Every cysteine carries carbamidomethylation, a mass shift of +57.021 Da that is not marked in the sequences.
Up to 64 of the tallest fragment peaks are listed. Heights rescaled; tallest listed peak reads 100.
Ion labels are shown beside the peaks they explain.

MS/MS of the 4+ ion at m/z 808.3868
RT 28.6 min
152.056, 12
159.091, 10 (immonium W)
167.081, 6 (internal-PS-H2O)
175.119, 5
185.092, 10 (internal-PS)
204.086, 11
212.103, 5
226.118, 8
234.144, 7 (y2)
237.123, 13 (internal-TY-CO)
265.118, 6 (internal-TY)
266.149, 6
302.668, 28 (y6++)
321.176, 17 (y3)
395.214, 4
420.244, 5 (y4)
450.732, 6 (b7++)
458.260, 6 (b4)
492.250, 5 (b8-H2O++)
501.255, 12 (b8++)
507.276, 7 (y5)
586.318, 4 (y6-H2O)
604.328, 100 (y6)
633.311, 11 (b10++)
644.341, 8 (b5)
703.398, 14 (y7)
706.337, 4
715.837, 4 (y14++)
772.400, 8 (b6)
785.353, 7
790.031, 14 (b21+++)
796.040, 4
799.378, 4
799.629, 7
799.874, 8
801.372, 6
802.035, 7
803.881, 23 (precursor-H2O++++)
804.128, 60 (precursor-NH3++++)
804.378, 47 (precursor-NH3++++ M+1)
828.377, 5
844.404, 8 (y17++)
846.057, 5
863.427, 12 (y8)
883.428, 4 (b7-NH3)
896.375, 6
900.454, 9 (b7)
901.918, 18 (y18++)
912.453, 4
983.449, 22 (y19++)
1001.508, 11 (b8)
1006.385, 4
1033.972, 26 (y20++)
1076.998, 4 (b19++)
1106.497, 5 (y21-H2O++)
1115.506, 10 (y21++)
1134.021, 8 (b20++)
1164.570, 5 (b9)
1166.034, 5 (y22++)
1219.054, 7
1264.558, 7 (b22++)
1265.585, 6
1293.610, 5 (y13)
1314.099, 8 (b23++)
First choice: KVTEWQQTYTYDSGIHSGANTCVPSVSSK
ID confidence: very likely
Mods: only the fixed ones | Formula: C139H212N38O49S | Calculated monoisotopic mass: 3229.4986 Da | Error: +6.0 ppm | Intensity explained: 81% | Observed mass: 3229.518 Da | Residues whose order the peaks leave open: K1-E4, S13-I15, S17-A19, S28-K29

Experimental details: Protein digestion was performed with trypsin. Precursor fragmentation: HCD.